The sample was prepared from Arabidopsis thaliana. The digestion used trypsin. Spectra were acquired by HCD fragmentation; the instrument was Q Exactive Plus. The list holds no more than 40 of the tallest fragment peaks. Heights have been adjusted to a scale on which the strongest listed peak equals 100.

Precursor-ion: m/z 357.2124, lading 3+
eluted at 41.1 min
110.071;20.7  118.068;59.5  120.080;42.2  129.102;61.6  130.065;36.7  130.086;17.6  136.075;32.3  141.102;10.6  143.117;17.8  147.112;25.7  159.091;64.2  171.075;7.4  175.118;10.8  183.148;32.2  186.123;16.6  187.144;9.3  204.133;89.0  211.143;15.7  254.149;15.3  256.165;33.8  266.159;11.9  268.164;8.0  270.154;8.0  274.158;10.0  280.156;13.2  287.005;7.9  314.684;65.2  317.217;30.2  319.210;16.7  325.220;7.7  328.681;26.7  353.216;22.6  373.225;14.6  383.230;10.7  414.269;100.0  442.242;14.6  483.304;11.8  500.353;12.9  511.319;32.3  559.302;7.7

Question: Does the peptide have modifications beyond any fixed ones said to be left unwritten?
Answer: The answer is yes: a diglycine remnant of ubiquitin on K4.

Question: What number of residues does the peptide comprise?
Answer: Peptide length = 9 residues.

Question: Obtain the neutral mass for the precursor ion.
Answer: 1068.615 Da, obtained as 3 × (m/z − 1.00728).

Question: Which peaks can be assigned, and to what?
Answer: 414.269 is y_4; 204.133 is y_2; 159.091 is immonium W; 129.102 is y_1-H2O; 317.217 is y_3; 328.681 is b_5^2+; 147.112 is y_1; 130.086 is y_1-NH3; 186.123 is y_2-H2O; 268.164 is PLG internal

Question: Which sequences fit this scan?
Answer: GGLK(+114.04)WPLGK
Certainty: 90%

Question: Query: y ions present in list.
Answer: y1, y2, y3 and y4.

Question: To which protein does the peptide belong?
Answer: DUF7903 domain-containing protein (AN1_LOCUS15804, A0A654FGS6), residues 272 to 280; number of other genes with the same peptide: 3.

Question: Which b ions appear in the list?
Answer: b5.

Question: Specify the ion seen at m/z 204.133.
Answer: For m/z 204.133, the assignment is y_2: the last 2 residues (GK), charge 1+.